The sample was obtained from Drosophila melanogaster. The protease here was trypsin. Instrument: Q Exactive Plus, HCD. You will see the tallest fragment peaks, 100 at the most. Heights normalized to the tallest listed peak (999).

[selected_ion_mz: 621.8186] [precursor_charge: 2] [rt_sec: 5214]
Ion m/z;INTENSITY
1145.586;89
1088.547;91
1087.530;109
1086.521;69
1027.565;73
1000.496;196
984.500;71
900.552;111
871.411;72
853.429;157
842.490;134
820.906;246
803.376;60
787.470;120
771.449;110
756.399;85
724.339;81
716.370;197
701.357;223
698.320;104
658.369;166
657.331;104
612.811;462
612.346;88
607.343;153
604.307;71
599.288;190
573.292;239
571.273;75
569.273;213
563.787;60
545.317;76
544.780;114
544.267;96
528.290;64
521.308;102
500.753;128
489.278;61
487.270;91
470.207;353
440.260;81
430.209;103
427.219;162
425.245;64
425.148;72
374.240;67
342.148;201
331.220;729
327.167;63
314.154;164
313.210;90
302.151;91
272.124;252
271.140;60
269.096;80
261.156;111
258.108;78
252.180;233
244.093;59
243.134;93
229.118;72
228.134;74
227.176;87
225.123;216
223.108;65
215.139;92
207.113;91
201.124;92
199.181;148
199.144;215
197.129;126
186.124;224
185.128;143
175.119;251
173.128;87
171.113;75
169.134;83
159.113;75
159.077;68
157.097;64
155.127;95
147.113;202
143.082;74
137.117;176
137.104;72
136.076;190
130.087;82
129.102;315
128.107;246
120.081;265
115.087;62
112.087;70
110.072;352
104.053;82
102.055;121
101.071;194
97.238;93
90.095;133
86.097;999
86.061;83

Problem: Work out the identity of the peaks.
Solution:
175.119,y1
331.220,y2
545.317,y4
342.148,b2
470.207,b3
569.273,b4
698.320,b5
313.210,y2-H2O
528.290,y4-NH3
657.331,y5-NH3
756.399,y6-NH3
314.154,a2
612.811,p-H2O++
86.097,imm(L/I)
101.071,imm(Q)
102.055,imm(E)
112.087,imm(R-NH3)

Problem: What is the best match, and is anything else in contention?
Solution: C(nem)LQVEVDRR
Posterior probability: 0.98
Could also be: -

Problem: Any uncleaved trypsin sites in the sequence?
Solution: Cleavage did not occur after R8; the total is 1.

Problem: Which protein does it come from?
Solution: non-specific serine/threonine protein kinase (Pak3, A0A0B4KGS4), residues 525 to 533.

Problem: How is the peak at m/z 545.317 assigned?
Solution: Identity of m/z 545.317: y4 - the last 4 residues (VDRR), charge 1+.